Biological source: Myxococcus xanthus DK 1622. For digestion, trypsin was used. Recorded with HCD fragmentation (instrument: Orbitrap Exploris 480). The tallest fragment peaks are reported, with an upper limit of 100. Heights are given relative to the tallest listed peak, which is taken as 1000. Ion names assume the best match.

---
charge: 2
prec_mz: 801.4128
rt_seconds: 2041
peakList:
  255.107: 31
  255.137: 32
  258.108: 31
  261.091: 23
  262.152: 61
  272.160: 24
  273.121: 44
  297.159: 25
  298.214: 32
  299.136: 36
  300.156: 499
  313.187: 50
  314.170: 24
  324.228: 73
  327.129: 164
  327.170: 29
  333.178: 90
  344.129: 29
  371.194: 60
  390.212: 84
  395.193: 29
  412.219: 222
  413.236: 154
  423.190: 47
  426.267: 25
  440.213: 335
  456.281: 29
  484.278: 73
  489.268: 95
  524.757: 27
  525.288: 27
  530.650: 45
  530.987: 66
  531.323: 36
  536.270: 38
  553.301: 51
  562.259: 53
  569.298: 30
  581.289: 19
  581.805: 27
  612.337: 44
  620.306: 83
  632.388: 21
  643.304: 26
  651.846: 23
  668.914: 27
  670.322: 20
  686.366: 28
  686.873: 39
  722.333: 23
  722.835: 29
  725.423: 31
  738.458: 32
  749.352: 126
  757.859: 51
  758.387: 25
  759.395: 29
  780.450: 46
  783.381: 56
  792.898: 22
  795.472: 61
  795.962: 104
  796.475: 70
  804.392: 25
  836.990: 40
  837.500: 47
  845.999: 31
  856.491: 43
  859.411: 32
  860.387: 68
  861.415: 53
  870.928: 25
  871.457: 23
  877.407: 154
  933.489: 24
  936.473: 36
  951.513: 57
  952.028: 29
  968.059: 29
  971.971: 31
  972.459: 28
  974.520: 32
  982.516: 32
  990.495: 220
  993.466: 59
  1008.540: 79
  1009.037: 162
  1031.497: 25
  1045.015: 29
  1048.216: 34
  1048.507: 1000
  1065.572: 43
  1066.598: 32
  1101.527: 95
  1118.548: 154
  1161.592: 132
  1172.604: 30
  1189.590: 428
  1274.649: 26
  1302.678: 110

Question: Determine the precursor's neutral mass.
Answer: Computed: 1600.811 Da. Method: (m/z − 1.00728) × 2.

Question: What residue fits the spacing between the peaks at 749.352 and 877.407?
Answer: Gap 128.055: glutamine (Q), residue mass 128.059.

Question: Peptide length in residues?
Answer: 15 amino acid residues.

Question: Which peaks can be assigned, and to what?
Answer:
* 272.16 = a3
* 298.21 = int(ALL)
* 300.16 = b3
* 313.19 = int(LAQ)
* 333.18 = y3
* 371.19 = int(LQE)
* 413.24 = b4
* 456.28 = a5
* 484.28 = b5
* 489.27 = y5
* 612.34 = b6
* 620.31 = y6
* 651.85 = y12++
* 725.42 = b7
* 749.35 = y7
* 792.90 = precursor-NH3++
* 860.39 = y8-NH3
* 877.41 = y8
* 982.52 = b9
* 990.50 = y9
* 1101.53 = y10-NH3
* 1118.55 = y10
* 1189.59 = y11
* 1302.68 = y12

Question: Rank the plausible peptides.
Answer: DALLAQLQEMGVDAK
Conf.: confident

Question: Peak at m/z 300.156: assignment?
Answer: For m/z 300.156, the assignment is b3: the first 3 residues (DAL), charge 1+.

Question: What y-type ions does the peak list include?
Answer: y3, y5, y6, y7, y8, y9, y10, y11 and y12.

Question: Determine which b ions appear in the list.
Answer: b3, b4, b5, b6, b7 and b9.